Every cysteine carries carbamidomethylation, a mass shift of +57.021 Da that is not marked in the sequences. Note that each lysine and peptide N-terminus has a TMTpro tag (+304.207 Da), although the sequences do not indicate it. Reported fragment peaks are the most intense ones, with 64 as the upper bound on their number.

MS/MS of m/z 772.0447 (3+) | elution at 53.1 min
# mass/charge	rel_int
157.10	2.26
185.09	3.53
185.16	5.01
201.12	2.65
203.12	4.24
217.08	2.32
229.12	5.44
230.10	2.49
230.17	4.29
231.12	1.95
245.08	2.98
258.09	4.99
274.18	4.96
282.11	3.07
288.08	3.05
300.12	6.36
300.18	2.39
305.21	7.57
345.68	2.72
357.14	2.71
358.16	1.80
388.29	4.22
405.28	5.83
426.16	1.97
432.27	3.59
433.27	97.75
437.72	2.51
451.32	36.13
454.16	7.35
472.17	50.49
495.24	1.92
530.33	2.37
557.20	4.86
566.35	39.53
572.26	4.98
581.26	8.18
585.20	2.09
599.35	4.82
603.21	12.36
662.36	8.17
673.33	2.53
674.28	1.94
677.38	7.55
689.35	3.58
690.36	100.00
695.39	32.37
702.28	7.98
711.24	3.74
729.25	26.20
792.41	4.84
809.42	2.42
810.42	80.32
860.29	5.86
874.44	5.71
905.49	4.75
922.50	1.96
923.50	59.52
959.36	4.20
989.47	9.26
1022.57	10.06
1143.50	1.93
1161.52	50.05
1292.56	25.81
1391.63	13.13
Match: QPCPSDGDMVIDEDK
Posterior probability: 0.99
PTMs: only the fixed ones
Formula: C84[13C]14H158N20[15N]4O35S2
Theoretical neutral mass: 2313.1114 Da
Error: +0.4 ppm
Explained intensity: 86%
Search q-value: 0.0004
Annotation:
157.10 internal PS-CO
185.09 internal PS
201.12 internal ID-CO
203.12 internal MV-CO
217.08 internal DE-CO
229.12 internal ID
230.10 internal PC-CO
231.12 internal MV
245.08 internal DE
258.09 internal PC
282.11 internal PSD-H2O
288.08 internal DGD
300.12 internal PSD
305.21 intact tag
357.14 internal PSDG
358.16 internal IDE
405.28 a1
433.27 b1
451.32 y1
472.17 internal PSDGD
530.33 b2
557.20 internal PCPSD
566.35 y2
603.21 internal PSDGDM
662.36 a3
673.33 b3-NH3
677.38 y3-H2O
690.36 b3
695.39 y3
792.41 y4-H2O
810.42 y4
874.44 b5
905.49 y5-H2O
923.50 y5
989.47 b6
1022.57 y6
1143.50 b8-H2O
1161.52 b8
1292.56 b9
1391.63 b10

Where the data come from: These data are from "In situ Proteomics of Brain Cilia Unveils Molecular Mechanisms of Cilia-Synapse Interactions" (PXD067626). The biological material was derived from Mus musculus. Recorded for this sample: extract: streptavidin-enriched biotinylated proteins; fraction: fraction 1. Protein cleavage by trypsin. The fragments were produced by HCD.